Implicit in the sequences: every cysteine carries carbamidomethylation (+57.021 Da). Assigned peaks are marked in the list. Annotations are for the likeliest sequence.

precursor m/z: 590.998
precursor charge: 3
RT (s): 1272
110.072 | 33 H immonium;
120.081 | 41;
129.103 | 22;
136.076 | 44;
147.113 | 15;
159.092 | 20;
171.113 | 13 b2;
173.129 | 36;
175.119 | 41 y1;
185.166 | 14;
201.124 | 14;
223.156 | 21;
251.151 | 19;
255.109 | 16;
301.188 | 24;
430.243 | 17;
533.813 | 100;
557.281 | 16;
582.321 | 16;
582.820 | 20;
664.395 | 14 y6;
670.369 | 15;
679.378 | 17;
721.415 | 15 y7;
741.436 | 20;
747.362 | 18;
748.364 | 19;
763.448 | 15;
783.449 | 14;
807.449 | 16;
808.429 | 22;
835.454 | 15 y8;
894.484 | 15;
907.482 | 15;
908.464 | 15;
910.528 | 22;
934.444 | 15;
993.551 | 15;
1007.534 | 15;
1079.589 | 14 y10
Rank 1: LGLASHLMLNGPAHIAR
Assignment confidence: probable, 90%
Mods: none | Molecular formula: C78H131N25O20S | Calculated monoisotopic mass: 1769.9723 Da | Intensity explained: 17% | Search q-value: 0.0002 | Source protein: Uncharacterized protein (VC_1492, Q9KRZ1) | Protein positions: 116-132 | Order not shown by the fragments: L1-G2, L3-L7, M8-L9, P12-A16

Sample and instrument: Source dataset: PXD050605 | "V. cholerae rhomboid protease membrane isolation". The biological source of the sample is Vibrio cholerae O1 biovar El Tor str. N16961. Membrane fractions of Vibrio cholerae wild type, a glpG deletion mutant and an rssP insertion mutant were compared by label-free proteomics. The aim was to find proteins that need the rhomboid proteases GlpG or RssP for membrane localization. Peptides were produced with trypsin as the protease. Analysis was carried out on Orbitrap Fusion Lumos.